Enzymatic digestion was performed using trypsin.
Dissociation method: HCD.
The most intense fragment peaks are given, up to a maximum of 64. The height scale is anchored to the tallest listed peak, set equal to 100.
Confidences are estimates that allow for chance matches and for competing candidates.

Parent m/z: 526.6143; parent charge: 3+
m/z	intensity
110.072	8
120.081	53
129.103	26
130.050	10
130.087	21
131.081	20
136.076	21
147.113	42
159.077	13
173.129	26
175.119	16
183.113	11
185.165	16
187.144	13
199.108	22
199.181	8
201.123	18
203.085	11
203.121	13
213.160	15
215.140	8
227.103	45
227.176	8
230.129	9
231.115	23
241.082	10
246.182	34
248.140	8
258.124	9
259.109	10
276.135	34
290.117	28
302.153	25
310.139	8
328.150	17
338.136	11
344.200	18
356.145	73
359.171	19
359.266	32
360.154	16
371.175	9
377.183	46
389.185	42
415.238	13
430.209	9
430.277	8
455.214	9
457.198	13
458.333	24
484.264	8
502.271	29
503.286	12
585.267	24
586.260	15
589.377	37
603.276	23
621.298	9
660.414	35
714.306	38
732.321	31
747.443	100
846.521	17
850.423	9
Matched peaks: y1 +K (147.113), y2 +V (246.182), y3 +L (359.266), y4 +V (458.333), y5 +M (589.377), y6 +A (660.414), y7 +S (747.443), y8 +V (846.521), b2 +QF (276.135), b3 +T (377.183), b5 +PE (603.276), b6 +E (732.321), y1-H2O (129.103), y1-NH3 (130.087), b2-H2O (258.124), b2-NH3 (259.109), b3-H2O (359.171), b3-NH3 (360.154), b5-H2O (585.267), b6-H2O (714.306), a2 (248.140), internal-SA-CO (131.081), internal-SA (159.077), internal-VL-CO (185.165), internal-TP (199.108), internal-AM (203.085), internal-MV-CO (203.121), internal-VL (213.160), internal-PE (227.103), internal-MV (231.115), internal-SAM (290.117), internal-AMV (302.153), internal-TPE-H2O (310.139), internal-TPE (328.150), internal-PEE-H2O (338.136), internal-MVL (344.200), internal-PEE (356.145), internal-VSAM (389.185), internal-AMVL (415.238), internal-PEEV (455.214), F immonium (120.081)
Interpretation: QFTPEEVSAMVLVK (prob. 99%)
Calculated monoisotopic mass: 1576.8171 Da; Precursor error: +2.5 ppm; Share of listed intensity explained: 79%; Bond coverage: 11 of 13; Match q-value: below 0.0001; Precursor neutral mass: 1576.821 Da; Order taken from the database: Q1-F2, P4-E5